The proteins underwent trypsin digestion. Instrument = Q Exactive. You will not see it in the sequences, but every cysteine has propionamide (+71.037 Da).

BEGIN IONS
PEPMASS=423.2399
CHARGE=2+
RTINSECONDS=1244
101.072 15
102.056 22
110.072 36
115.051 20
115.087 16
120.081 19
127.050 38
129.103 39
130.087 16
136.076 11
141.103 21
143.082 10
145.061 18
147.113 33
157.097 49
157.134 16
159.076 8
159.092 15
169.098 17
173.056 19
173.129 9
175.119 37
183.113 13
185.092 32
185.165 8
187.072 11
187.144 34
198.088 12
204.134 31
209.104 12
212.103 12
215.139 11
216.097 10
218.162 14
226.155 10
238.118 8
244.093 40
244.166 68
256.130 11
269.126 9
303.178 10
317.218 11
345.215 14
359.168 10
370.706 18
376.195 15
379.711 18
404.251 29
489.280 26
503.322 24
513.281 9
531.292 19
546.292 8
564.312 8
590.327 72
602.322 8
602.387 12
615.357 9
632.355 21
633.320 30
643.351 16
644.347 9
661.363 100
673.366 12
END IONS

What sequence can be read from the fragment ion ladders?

Precursor m/z 423.2399, charge 2+, neutral mass 844.465 Da.

The y ladder begins at 19.018 (water plus a proton) and is read from the C-terminus:
y1 147.113: +128.095 = K
y2 204.134: +57.021 = G
y3 317.218: +113.084 = L/I
y4 404.251: +87.033 = S
y5 503.322: +99.071 = V
y6 602.387: +99.065 = V
From: last y ion; to: whole peptide (MH+); difference: 243.09 = possibly D + Q, or E + N, or G + W

From a start of one proton (1.007), the b ions read from the N-terminal end:
b? 115.051: +114.044 = perhaps N, or G + G
b? 244.093: +129.042 = E

Result: {114.044}EVVSLGK, incomplete where a mass is shown. Any L could be I.

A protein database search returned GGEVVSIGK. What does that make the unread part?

Gap 114.044 -> GG (114.043)
Whole peptide: calculated 844.465 Da, measured 844.465.

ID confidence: 0.99
Fragment matches: {"102.06": "Imm-E", "115.05": "b2+", "129.10": "y1-H2O+", "130.09": "y1-NH3+", "147.11": "y1+", "204.13": "y2+", "216.10": "a3+", "244.09": "b3+", "317.22": "y3+", "404.25": "y4+", "503.32": "y5+", "602.39": "y6+"}